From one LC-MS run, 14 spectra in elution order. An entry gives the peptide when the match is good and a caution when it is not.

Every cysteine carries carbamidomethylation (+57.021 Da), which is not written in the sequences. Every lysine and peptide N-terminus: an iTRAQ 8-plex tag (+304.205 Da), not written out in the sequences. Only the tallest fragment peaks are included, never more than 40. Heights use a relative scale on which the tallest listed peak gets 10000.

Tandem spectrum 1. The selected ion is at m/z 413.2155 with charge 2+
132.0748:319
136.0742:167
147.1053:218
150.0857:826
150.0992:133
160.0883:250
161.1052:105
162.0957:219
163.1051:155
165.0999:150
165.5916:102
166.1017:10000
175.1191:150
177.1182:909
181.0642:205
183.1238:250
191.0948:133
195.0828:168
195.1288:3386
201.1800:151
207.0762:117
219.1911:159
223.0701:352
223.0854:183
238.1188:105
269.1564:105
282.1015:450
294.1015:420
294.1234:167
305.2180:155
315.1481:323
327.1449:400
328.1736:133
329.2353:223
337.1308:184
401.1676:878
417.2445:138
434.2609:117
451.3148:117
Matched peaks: none
Ranking: no confident match
Measured neutral mass: 824.416 Da

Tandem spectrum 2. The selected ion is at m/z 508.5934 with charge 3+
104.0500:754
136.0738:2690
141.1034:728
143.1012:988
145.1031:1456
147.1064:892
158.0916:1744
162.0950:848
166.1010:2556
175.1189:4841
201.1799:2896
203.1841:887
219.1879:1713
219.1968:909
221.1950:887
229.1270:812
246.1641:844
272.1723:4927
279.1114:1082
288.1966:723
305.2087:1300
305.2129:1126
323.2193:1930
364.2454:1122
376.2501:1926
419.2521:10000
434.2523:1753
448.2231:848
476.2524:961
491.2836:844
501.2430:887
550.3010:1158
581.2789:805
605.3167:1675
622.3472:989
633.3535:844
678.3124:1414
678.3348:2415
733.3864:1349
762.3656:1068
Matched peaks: 175.1189 y1, 581.2789 y5, 678.3124 y6, 434.2523 b1, 491.2836 b2, 605.3167 b3, 733.3864 b4, 158.0916 y1-NH3, 305.2129 cleaved tag
Ranking:
1) EGNQIPGFSDR (85%)
Intensity explained: 23%
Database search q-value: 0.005
Protein: RAB, member of RAS oncogene family like 3 (RABL3, A0ABI7YIN3)
Measured neutral mass: 1522.758 Da

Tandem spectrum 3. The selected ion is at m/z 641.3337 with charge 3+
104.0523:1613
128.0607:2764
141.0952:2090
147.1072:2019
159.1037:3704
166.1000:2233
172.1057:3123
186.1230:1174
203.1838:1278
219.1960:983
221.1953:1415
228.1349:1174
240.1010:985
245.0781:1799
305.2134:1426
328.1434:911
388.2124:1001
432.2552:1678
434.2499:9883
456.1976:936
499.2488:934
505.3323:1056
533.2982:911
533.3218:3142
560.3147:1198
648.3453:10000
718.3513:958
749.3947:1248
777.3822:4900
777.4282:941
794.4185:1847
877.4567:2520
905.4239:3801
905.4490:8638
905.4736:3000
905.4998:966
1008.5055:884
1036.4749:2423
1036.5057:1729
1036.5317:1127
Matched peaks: none
Ranking: no reliable match
Measured neutral mass: 1920.979 Da

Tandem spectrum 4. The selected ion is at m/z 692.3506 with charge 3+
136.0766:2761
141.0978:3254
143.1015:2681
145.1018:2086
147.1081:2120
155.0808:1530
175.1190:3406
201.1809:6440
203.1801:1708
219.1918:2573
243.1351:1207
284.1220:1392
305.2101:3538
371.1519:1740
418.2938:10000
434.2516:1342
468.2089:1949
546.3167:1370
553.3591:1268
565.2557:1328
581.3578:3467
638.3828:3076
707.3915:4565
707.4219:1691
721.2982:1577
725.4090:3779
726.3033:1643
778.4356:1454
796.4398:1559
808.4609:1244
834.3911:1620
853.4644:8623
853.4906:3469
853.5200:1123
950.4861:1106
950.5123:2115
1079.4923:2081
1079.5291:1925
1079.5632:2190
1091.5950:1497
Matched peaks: 175.1190 y1, 721.2982 y6, 834.3911 y7, 546.3167 b3, 305.2101 cleaved tag
Ranking:
1) GPSPSLNGNILSCSPDR (60%)
Measured neutral mass: 2074.030 Da

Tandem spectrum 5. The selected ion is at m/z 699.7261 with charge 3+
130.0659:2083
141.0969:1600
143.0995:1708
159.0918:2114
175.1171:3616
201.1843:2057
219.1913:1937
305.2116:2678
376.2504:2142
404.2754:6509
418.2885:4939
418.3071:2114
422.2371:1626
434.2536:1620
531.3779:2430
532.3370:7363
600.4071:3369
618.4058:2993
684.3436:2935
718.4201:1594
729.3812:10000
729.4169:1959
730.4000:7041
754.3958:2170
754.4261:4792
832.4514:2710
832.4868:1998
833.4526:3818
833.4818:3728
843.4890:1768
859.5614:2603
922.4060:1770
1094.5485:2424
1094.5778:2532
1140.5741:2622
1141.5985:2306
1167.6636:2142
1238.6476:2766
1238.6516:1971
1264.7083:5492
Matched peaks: 175.1171 y1, 418.2885 b1, 618.4058 b3, 1264.7083 b9, 833.4526 b13++, 305.2116 cleaved tag
Ranking:
1) ISLISPPHDGRMGSVAR (45%)
Measured neutral mass: 2096.156 Da

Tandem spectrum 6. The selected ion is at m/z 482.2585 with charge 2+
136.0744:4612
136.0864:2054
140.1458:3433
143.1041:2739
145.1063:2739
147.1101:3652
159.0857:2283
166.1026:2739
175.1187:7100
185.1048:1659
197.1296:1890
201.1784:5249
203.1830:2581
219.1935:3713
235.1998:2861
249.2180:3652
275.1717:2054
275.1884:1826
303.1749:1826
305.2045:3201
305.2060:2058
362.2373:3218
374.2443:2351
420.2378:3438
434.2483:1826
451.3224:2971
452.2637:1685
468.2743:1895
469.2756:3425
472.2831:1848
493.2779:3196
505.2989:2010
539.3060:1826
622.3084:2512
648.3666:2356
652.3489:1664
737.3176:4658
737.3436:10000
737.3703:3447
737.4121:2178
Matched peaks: none
Ranking: none found
Measured neutral mass: 962.502 Da

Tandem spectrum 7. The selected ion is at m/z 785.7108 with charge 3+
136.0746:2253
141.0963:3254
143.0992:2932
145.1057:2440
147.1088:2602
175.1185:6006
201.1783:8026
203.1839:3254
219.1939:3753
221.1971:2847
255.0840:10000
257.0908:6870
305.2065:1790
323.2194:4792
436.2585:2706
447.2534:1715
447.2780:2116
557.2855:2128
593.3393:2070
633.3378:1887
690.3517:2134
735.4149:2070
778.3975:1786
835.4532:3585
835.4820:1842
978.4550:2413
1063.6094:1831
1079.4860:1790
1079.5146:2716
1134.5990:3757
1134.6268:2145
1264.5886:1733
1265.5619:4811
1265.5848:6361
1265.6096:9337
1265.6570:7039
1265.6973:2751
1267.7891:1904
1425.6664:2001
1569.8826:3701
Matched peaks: none
Ranking: unassigned
Measured neutral mass: 2354.111 Da

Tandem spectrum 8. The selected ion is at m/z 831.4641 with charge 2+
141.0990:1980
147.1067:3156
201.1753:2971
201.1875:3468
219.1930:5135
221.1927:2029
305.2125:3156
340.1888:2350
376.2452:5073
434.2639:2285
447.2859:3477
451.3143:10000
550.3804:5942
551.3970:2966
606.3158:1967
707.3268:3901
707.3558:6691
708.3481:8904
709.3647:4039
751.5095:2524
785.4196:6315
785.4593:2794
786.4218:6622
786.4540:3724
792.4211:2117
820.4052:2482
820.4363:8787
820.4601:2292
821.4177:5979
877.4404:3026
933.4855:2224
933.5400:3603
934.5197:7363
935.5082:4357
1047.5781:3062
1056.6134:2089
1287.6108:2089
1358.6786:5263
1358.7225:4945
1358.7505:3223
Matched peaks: 1056.6134 y10, 606.3158 b2, 305.2125 cleaved tag
Ranking:
1) WDLATSEGLLPR (40%)
Measured neutral mass: 1660.914 Da

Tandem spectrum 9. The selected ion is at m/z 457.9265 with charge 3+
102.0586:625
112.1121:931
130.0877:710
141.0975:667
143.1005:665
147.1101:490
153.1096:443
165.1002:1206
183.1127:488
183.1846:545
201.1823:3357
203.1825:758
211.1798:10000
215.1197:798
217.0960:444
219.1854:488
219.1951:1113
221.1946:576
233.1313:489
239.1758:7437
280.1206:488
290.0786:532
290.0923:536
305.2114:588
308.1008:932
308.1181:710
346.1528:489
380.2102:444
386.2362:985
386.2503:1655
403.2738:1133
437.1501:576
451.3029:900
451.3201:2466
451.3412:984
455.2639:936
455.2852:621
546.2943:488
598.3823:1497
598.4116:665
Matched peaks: none
Ranking: unidentified
Measured neutral mass: 1370.758 Da

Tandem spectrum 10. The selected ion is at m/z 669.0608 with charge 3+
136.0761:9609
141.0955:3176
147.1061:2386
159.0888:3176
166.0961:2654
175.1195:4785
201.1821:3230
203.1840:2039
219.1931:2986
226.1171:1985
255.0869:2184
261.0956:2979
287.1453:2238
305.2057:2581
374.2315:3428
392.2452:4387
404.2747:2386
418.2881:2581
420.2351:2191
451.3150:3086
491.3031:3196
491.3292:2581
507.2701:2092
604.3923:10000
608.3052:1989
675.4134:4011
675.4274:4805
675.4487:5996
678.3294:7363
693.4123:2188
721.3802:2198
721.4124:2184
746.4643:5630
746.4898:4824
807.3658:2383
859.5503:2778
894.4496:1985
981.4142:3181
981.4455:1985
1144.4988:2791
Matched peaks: none
Ranking: no reliable match
Measured neutral mass: 2004.161 Da

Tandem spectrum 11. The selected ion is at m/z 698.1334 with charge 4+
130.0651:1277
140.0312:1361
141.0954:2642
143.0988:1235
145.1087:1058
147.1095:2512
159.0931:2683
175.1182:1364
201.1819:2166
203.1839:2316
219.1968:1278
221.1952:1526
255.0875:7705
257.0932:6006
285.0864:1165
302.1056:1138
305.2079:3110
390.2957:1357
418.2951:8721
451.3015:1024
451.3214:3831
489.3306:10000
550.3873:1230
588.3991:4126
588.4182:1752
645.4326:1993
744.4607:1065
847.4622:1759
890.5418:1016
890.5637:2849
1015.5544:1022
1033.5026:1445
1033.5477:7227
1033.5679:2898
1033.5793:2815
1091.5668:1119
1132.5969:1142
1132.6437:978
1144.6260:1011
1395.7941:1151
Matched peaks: none
Ranking: none found
Measured neutral mass: 2788.504 Da

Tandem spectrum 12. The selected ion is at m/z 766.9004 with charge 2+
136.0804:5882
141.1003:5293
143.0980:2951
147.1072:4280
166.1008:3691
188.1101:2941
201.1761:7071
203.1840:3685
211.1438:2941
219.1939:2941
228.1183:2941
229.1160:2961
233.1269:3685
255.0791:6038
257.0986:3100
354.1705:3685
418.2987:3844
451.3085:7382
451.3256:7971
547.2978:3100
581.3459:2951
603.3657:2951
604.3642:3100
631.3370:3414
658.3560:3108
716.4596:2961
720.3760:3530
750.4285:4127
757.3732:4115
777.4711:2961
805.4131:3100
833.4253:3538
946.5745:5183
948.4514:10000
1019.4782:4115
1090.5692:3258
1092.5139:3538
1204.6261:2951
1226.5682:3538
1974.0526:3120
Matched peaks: none
Ranking: none found
Measured neutral mass: 1531.786 Da

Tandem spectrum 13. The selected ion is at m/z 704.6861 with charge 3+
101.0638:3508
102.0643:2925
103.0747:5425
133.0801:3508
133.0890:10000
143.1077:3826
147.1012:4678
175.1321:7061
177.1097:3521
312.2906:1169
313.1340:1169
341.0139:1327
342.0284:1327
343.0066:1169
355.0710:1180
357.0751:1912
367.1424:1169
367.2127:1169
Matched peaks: none
Ranking: no confident match
Measured neutral mass: 2111.036 Da

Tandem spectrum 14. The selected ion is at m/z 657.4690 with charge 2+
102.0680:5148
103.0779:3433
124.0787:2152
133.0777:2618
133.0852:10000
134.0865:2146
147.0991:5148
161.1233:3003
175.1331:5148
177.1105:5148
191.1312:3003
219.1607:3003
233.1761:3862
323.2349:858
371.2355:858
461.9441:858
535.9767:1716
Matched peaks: none
Ranking: unassigned
Measured neutral mass: 1312.923 Da

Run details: Origin (species): Felis catus. Conditions of this sample: time: 7 days post-infection. The protease here was trypsin. Spectra from TripleTOF 5600.